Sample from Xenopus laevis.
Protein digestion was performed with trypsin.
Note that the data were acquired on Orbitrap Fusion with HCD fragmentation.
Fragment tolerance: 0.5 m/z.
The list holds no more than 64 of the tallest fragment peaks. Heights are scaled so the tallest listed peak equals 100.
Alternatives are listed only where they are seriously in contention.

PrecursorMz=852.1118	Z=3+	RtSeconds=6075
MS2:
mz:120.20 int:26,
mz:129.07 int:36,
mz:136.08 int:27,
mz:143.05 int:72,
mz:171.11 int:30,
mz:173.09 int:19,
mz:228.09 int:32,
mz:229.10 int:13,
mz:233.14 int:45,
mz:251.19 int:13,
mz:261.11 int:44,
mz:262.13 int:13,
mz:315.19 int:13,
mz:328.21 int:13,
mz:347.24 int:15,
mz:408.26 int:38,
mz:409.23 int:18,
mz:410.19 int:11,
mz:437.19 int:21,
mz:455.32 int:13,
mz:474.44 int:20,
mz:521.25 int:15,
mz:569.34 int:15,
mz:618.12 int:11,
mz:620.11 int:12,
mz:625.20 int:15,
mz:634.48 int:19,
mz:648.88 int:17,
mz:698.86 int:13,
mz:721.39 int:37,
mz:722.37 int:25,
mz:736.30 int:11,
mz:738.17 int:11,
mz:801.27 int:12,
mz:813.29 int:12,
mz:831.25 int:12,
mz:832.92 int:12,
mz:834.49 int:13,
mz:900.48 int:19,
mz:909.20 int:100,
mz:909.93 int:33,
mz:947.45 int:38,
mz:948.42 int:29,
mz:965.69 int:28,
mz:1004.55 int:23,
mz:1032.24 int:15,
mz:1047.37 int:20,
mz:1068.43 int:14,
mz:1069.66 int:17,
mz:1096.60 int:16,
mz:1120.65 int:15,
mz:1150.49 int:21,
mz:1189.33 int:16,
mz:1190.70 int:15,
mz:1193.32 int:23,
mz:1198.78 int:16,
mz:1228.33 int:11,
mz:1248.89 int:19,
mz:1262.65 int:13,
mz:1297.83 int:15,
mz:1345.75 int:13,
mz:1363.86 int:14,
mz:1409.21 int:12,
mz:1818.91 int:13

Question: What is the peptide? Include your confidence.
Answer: AVGFSYIPNNKDEDGLISLIFNK
Confidence in the match: near certain, 98%

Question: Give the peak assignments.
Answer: 129.07 -> y1-H2O, 136.08 -> Imm-Y, 143.05 -> a2, 171.11 -> b2, 228.09 -> b3, 261.11 -> y2, 408.26 -> y3, 474.44 -> y8^2, 521.25 -> y4, 625.20 -> b6 or y11^2, 634.48 -> y5, 721.39 -> y6, 834.49 -> y7, 909.20 -> y16^2, 947.45 -> y8, 948.42 -> y8+i, 965.69 -> y17^2, 1004.55 -> y9, 1047.37 -> y18^2